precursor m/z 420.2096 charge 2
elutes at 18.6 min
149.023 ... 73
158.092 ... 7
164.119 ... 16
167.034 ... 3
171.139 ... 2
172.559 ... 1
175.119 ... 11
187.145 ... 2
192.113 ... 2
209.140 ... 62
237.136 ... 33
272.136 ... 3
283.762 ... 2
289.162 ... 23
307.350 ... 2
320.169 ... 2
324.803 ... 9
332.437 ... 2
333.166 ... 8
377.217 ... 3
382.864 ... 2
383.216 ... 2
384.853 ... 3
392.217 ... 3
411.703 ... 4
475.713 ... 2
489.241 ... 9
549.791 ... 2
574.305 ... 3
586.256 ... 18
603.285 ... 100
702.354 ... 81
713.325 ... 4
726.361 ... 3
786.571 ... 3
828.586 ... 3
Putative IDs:
* HVNAENR [confident, 99%]
Intensity explained: 70%
Bond coverage: 5 of 6
Precursor neutral mass: 838.405 Da
Order taken from the database: A4-E5
Matched peaks:
175.12  y1
289.16  y2
489.24  y4
603.29  y5
702.35  y6
237.14  b2
158.09  y1-NH3
272.14  y2-NH3
586.26  y5-NH3
333.17  b3-H2O
209.14  a2

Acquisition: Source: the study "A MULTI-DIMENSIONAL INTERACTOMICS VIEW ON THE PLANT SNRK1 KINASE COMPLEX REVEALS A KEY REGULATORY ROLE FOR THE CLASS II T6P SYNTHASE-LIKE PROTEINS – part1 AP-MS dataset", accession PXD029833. The sample derives from Arabidopsis thaliana. Digestion was done with trypsin.